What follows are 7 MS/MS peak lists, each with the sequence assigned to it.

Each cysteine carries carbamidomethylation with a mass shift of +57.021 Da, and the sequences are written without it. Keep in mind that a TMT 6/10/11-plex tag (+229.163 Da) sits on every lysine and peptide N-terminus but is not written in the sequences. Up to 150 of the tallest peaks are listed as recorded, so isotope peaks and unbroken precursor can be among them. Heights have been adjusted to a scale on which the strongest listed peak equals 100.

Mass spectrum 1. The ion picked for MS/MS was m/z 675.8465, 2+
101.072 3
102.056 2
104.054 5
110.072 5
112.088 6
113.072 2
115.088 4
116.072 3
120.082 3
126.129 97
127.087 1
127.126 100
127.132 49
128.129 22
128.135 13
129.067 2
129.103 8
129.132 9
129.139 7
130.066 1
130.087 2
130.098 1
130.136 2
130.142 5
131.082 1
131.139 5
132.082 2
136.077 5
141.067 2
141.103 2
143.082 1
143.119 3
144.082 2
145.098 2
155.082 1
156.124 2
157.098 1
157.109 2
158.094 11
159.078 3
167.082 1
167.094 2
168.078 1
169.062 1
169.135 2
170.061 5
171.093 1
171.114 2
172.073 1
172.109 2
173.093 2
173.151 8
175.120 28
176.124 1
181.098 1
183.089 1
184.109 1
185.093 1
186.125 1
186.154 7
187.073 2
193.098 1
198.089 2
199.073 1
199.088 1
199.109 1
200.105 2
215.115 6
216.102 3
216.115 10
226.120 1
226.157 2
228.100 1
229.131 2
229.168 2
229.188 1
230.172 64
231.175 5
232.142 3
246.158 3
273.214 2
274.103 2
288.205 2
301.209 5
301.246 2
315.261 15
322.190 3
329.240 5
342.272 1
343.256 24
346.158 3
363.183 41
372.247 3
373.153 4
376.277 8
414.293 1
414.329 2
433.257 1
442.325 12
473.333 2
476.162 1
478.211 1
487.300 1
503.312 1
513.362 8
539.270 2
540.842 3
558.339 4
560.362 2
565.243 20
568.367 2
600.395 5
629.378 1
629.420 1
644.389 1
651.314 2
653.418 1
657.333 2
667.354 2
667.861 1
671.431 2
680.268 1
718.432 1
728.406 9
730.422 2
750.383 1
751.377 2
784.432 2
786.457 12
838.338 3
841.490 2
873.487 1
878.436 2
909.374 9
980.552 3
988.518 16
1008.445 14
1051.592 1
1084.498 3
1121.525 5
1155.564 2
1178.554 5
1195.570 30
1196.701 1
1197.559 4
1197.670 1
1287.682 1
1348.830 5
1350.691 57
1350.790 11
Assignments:
mz,ion
175.120,y1 +R
232.142,y2 +G
363.183,y3 +M
478.211,y4 +D
565.243,y5 +S
680.268,y6 +D
838.338,y8 +SA
909.374,y9 +A
1008.445,y10 +V
343.256,b1 +I
442.325,b2 +V
513.362,b3 +A
600.395,b4 +S
671.431,b5 +A
786.457,b6 +D
873.487,b7 +S
988.518,b8 +D
157.109,y1-H2O
158.094,y1-NH3
215.115,y2-NH3
346.158,y3-NH3
653.418,b5-H2O
315.261,a1
414.329,a2
1350.691,parent
274.103,internal SAD
104.054,imm(M)
112.088,imm(R-NH3)
230.172,tag ion
126.129,reporter ion
127.126,reporter ion
127.132,reporter ion
128.129,reporter ion
128.135,reporter ion
129.132,reporter ion
129.139,reporter ion
130.136,reporter ion
130.142,reporter ion
131.139,reporter ion
176.124,y1 M+1
231.175,tag ion M+1
Leading candidate: IVASADSDMGR, probability 0.99
From protein: 2-oxoglutarate dehydrogenase E1 component (odhA, Q59106)
Organism: Cupriavidus necator
Residues whose order the peaks leave open: none

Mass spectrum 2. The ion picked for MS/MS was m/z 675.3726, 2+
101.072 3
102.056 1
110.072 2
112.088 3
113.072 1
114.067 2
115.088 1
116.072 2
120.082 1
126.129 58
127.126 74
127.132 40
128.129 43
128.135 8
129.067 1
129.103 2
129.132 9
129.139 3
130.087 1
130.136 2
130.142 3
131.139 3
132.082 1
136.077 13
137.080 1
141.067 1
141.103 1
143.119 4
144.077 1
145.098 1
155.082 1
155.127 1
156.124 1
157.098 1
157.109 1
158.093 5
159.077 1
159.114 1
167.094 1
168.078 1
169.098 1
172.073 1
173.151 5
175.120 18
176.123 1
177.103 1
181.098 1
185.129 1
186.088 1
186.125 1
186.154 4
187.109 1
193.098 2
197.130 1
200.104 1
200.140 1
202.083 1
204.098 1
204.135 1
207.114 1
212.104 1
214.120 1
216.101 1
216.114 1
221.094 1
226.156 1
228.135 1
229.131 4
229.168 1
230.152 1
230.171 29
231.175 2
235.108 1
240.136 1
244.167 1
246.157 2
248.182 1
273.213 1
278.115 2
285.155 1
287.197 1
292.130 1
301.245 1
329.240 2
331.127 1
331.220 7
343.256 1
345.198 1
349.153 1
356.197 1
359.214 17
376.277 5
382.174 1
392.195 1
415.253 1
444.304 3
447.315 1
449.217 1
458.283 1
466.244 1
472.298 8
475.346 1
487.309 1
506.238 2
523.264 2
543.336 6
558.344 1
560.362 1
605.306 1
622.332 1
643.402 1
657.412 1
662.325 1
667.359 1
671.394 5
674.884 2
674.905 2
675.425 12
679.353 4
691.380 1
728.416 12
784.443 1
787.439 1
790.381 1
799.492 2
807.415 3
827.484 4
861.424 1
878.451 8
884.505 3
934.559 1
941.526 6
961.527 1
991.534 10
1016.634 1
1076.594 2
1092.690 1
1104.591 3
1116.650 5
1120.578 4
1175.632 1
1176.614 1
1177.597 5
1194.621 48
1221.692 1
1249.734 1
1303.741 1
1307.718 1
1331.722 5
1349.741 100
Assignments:
mz,ion
175.120,y1 +R
246.157,y2 +A
466.244,y4 +GY
523.264,y5 +G
622.332,y6 +V
679.353,y7 +G
807.415,y8 +Q
878.451,y9 +A
991.534,y10 +I
359.214,b1 +E
472.298,b2 +I
543.336,b3 +A
671.394,b4 +Q
728.416,b5 +G
827.484,b6 +V
884.505,b7 +G
941.526,b8 +G
1104.591,b9 +Y
1175.632,b10 +A
157.109,y1-H2O
158.093,y1-NH3
229.131,y2-NH3
392.195,y3-NH3
449.217,y4-NH3
506.238,y5-NH3
605.306,y6-NH3
662.325,y7-NH3
790.381,y8-NH3
861.424,y9-NH3
331.220,a1
444.304,a2
643.402,a4
799.492,a6
1076.594,a9
1349.741,parent
214.120,internal GVG
278.115,internal GGY
285.155,internal QGV
292.130,internal GYA
349.153,internal GGYA
356.197,internal AQGV
101.072,imm(Q)
102.056,imm(E)
112.088,imm(R-NH3)
136.077,imm(Y)
230.171,tag ion
126.129,reporter ion
127.126,reporter ion
127.132,reporter ion
128.129,reporter ion
128.135,reporter ion
129.132,reporter ion
129.139,reporter ion
130.136,reporter ion
130.142,reporter ion
131.139,reporter ion
137.080,imm(Y) M+1
176.123,y1 M+1
231.175,tag ion M+1
Leading candidate: EIAQGVGGYAR, probability 0.99
Residues whose order the peaks leave open: none

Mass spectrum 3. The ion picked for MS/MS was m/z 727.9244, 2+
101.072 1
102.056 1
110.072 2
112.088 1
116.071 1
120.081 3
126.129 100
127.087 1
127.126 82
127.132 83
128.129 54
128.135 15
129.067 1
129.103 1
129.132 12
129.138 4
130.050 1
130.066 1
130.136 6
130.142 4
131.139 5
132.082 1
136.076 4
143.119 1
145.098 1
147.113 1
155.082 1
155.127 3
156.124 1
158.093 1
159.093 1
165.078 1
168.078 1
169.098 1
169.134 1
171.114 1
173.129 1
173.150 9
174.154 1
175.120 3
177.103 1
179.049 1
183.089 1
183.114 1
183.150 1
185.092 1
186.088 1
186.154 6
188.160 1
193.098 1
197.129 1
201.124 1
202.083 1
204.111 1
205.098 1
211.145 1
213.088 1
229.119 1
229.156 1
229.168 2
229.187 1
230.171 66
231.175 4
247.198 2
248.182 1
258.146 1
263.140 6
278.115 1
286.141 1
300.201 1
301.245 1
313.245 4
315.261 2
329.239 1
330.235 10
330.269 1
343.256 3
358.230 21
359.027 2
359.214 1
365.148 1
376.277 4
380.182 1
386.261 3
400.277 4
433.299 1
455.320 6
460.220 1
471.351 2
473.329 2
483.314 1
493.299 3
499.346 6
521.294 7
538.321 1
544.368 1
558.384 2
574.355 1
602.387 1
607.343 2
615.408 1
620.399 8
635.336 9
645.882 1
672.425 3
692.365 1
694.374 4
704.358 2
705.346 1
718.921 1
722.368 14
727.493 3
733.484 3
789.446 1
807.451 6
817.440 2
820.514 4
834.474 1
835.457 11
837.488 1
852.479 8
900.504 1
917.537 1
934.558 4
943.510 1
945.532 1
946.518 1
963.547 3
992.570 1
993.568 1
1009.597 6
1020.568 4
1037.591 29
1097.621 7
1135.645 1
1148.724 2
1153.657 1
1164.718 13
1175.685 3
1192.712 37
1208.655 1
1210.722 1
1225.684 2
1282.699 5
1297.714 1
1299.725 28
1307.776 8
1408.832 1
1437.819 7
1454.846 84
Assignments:
mz,ion
263.140,y2 +PF
620.399,y3 +K
733.484,y4 +I
820.514,y5 +S
934.558,y6 +N
1097.621,y7 +Y
358.230,b1 +Q
521.294,b2 +Y
635.336,b3 +N
722.368,b4 +S
835.457,b5 +I
1192.712,b6 +K
602.387,y3-H2O
917.537,y6-NH3
704.358,b4-H2O
705.346,b4-NH3
817.440,b5-H2O
1175.685,b6-NH3
330.235,a1
493.299,a2
607.343,a3
694.374,a4
1164.718,a6
718.921,parent-H2O++
1454.846,parent
365.148,internal YNS
558.384,internal SIK
672.425,internal NSIK
101.072,imm(Q)
120.081,imm(F)
136.076,imm(Y)
230.171,tag ion
126.129,reporter ion
127.126,reporter ion
127.132,reporter ion
128.129,reporter ion
128.135,reporter ion
129.132,reporter ion
129.138,reporter ion
130.136,reporter ion
130.142,reporter ion
131.139,reporter ion
231.175,tag ion M+1
Leading candidate: QYNSIKPF, probability 0.99
From protein: Succinate dehydrogenase iron-sulfur subunit (sdhB, Q0K8G0)
Organism: Cupriavidus necator
Residues whose order the peaks leave open: P7-F8

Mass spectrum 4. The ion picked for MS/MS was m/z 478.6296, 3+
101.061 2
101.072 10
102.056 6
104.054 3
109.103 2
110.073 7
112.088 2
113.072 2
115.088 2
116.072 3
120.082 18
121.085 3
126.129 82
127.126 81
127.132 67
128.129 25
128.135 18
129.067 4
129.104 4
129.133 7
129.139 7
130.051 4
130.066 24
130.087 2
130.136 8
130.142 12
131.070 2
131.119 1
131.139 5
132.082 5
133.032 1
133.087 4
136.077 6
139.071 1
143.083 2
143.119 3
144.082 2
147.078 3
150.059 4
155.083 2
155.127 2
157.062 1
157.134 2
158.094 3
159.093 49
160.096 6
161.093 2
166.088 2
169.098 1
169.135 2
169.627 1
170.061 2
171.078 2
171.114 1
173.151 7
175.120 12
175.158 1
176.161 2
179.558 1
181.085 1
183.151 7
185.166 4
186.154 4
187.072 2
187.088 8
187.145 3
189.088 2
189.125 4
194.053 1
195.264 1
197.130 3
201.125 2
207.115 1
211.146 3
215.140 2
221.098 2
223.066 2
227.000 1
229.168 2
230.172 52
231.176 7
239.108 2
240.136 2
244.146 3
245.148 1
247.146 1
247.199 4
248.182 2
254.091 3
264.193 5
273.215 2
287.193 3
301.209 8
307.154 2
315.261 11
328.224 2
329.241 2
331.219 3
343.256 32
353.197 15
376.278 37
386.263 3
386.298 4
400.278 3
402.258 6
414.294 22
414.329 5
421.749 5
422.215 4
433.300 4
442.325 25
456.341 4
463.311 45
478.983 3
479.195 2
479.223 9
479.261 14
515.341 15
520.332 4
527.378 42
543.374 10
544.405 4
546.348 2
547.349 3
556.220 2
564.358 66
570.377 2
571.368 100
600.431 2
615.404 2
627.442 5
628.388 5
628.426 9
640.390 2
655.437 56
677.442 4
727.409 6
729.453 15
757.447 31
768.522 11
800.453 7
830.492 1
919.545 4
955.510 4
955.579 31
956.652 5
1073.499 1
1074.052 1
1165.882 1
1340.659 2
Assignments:
mz,ion
376.278,y1 +K
463.311,y2 +S
564.358,y3 +T
677.442,y4 +I
343.256,b1 +L
442.325,b2 +V
571.368,b3 +E
757.447,b4 +W
546.348,y3-H2O
315.261,a1
414.329,a2
543.374,a3
729.453,a4
161.093,internal TS-CO
171.078,internal TS-H2O
187.145,internal IT-CO
189.088,internal TS
197.130,internal IT-H2O
215.140,internal IT
102.056,imm(E)
159.093,imm(W)
230.172,tag ion
126.129,reporter ion
127.126,reporter ion
127.132,reporter ion
128.129,reporter ion
128.135,reporter ion
129.133,reporter ion
129.139,reporter ion
130.136,reporter ion
130.142,reporter ion
131.139,reporter ion
160.096,imm(W) M+1
231.176,tag ion M+1
Leading candidate: LVEWITSK, probability 0.99
From protein: ABC-type transporter, periplasmic component: SulT family (H16_A1019, Q0KCW0)
Organism: Cupriavidus necator
Residues whose order the peaks leave open: none

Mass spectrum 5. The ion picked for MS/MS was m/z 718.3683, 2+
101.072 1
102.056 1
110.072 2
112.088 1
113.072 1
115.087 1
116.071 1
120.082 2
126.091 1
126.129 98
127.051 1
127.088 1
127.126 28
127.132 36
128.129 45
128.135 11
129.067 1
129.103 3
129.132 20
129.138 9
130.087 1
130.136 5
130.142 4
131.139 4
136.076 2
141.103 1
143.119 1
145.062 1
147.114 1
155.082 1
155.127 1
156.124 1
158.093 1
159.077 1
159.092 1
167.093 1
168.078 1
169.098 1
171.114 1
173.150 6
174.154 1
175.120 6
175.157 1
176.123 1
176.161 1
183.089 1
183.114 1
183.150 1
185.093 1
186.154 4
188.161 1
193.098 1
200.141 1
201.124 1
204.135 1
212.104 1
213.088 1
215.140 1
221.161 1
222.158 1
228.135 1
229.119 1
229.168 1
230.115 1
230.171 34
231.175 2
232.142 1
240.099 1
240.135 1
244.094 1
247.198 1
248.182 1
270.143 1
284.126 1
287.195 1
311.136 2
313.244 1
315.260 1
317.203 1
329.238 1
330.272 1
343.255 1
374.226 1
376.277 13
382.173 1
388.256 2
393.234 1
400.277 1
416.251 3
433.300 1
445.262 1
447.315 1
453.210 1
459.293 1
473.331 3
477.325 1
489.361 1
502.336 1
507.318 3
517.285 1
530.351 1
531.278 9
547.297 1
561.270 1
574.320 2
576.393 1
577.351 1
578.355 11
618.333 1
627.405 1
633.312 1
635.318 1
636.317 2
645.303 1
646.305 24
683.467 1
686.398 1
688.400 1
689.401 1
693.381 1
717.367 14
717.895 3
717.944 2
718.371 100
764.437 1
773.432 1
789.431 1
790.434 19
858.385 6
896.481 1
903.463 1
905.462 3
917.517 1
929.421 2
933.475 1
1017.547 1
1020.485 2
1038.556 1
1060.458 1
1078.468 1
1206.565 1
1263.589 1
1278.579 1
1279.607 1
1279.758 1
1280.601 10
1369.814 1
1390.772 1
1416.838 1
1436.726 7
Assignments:
mz,ion
376.277,y1 +K
507.318,y2 +M
578.355,y3 +A
693.381,y4 +D
790.434,y5 +P
905.462,y6 +D
1020.485,y7 +D
416.251,b1 +W
531.278,b2 +D
646.305,b3 +D
858.385,b5 +PD
929.421,b6 +A
1060.458,b7 +M
388.256,a1
718.371,parent++
185.093,internal DP-CO
213.088,internal DP
284.126,internal PDA
159.092,imm(W)
230.171,tag ion
126.129,reporter ion
127.126,reporter ion
127.132,reporter ion
128.129,reporter ion
128.135,reporter ion
129.132,reporter ion
129.138,reporter ion
130.136,reporter ion
130.142,reporter ion
131.139,reporter ion
231.175,tag ion M+1
Leading candidate: WDDPDAMK, probability 0.99
From protein: ABC-type transporter, periplasmic component: NitT family (H16_A0359, Q0KER1)
Organism: Cupriavidus necator
Residues whose order the peaks leave open: none

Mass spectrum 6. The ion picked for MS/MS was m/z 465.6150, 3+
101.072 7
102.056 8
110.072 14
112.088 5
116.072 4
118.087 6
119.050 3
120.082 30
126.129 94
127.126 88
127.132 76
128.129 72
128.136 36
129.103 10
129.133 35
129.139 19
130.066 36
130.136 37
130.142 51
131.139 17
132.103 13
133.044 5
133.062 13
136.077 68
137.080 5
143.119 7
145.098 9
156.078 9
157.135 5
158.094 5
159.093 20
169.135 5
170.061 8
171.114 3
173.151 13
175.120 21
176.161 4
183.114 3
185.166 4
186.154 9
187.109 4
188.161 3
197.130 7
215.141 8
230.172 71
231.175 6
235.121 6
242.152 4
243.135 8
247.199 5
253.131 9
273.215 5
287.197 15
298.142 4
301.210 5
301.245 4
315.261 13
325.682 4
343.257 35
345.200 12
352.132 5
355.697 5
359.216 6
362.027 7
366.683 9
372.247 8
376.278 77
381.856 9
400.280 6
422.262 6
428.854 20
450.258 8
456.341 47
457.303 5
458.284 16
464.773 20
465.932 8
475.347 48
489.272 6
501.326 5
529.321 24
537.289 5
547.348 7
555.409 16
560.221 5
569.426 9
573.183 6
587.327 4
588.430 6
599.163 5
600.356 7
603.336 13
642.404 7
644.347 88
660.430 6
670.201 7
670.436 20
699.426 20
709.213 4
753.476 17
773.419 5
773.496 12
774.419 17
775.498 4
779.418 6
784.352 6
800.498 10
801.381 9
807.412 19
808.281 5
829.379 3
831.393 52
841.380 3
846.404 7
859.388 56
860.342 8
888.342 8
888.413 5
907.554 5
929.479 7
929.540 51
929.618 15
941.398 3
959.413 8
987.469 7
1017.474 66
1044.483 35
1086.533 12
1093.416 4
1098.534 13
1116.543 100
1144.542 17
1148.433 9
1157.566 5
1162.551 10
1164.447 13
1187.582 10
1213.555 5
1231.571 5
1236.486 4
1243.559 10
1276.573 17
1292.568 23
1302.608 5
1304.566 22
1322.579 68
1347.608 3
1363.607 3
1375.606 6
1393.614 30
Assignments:
mz,ion
376.278,y1 +K
475.347,y2 +V
588.430,y3 +L
345.200,b1 +D
458.284,b2 +L
529.321,b3 +A
644.347,b4 +D
807.412,b5 +Y
501.326,a3
779.418,a5
136.077,imm(Y)
230.172,tag ion
126.129,reporter ion
127.126,reporter ion
127.132,reporter ion
128.129,reporter ion
128.136,reporter ion
129.133,reporter ion
129.139,reporter ion
130.136,reporter ion
130.142,reporter ion
131.139,reporter ion
137.080,imm(Y) M+1
231.175,tag ion M+1
Leading candidate: DLADYLVK, probability 0.99
From protein: Argininosuccinate lyase (argH, Q0K7M0)
Organism: Cupriavidus necator
Residues whose order the peaks leave open: none

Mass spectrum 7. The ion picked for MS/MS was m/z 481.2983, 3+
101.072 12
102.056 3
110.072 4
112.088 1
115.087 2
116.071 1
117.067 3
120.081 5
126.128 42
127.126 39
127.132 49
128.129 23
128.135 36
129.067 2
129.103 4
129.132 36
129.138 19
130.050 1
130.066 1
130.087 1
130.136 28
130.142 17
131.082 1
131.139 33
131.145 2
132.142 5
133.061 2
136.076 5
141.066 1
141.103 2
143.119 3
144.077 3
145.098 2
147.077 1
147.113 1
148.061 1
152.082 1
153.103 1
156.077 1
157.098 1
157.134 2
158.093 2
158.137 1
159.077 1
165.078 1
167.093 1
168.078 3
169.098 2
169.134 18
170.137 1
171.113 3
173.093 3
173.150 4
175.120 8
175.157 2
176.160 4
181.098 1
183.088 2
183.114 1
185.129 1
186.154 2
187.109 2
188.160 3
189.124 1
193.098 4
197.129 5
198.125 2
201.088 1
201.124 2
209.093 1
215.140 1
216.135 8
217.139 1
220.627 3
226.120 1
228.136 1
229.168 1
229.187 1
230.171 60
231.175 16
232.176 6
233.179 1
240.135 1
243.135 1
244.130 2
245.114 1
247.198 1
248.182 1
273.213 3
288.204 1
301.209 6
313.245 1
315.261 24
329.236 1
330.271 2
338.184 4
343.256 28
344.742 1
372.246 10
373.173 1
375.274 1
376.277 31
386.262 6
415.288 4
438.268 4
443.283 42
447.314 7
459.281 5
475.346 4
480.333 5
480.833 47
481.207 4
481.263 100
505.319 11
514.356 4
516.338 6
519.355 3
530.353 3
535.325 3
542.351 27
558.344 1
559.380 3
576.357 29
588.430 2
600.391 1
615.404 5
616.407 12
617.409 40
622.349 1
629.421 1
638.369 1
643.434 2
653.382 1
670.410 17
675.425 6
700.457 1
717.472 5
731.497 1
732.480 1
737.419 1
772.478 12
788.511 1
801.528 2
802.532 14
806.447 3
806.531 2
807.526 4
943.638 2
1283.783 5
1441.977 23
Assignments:
mz,ion
376.277,y1 +K
505.319,y2 +E
576.357,y3 +A
675.425,y4 +V
772.478,y5 +P
301.209,b1 +A
372.246,b2 +A
443.283,b3 +A
542.351,b4 +V
670.410,b5 +Q
558.344,y3-H2O
653.382,b5-NH3
273.213,a1
415.288,a3
514.356,a4
101.072,imm(Q)
102.056,imm(E)
230.171,tag ion
126.128,reporter ion
127.126,reporter ion
127.132,reporter ion
128.129,reporter ion
128.135,reporter ion
129.132,reporter ion
129.138,reporter ion
130.136,reporter ion
130.142,reporter ion
131.139,reporter ion
131.145,reporter ion
132.142,reporter ion M+1
231.175,tag ion M+1
232.176,tag ion M+2
233.179,tag ion M+3
Leading candidate: AAAVQPVAEK, probability 0.99
From protein: Phasin (phaP1, Q0KBV4)
Organism: Cupriavidus necator
Residues whose order the peaks leave open: none

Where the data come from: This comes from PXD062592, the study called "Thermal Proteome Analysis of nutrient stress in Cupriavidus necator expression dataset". The biological source of the sample is Cupriavidus necator H16. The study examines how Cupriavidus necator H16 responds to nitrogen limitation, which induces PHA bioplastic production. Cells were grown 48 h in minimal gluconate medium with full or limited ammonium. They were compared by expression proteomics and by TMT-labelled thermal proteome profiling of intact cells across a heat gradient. The proteins had been digested by trypsin. Acquisition instrument: Q Exactive. Peaks come from MaxQuant's processed lists, in which most multiply charged fragments are given as 1+.